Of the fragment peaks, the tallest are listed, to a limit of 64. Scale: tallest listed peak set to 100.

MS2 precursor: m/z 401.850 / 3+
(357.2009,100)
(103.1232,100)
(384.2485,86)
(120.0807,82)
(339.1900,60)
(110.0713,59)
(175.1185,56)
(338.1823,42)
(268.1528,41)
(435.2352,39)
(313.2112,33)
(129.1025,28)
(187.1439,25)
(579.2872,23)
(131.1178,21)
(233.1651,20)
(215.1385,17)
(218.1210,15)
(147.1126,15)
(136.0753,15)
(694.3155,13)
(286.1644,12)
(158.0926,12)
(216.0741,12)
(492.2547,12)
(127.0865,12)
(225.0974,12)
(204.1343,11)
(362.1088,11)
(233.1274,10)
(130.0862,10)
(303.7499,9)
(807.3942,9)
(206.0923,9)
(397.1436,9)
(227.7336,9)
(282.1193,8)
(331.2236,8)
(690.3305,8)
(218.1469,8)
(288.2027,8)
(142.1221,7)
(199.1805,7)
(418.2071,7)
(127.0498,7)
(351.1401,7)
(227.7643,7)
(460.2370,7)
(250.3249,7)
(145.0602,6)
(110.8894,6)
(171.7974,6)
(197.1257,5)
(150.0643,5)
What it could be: {"DGSHLDSGPYR": "high, 99%"}
PTMs: none; Intensity explained: 28%; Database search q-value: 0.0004; From protein: Bent, isoform F (bt, D1YSG0); Location: 7805-7815; Organism: Drosophila melanogaster; Order taken from the database: D1-H4
Ion assignments: 110.0713 (imm H), 136.0753 (imm Y), 145.0602 (a2+), 158.0926 (y1-NH3+), 175.1185 (y1+), 218.1210 (y3++), 282.1193 (internal-GSH), 338.1823 (y2+), 397.1436 (b4+), 418.2071 (y3-NH3+), 435.2352 (y3+), 492.2547 (y4+), 579.2872 (y5+), 694.3155 (y6+), 807.3942 (y7+)

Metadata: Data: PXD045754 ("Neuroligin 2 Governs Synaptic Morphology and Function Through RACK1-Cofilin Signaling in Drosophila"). Sample organism: Drosophila melanogaster. Conditions of this sample: extract: affinity pull-down. The protease used was trypsin. The spectra come from Q Exactive, and fragmentation was by HCD.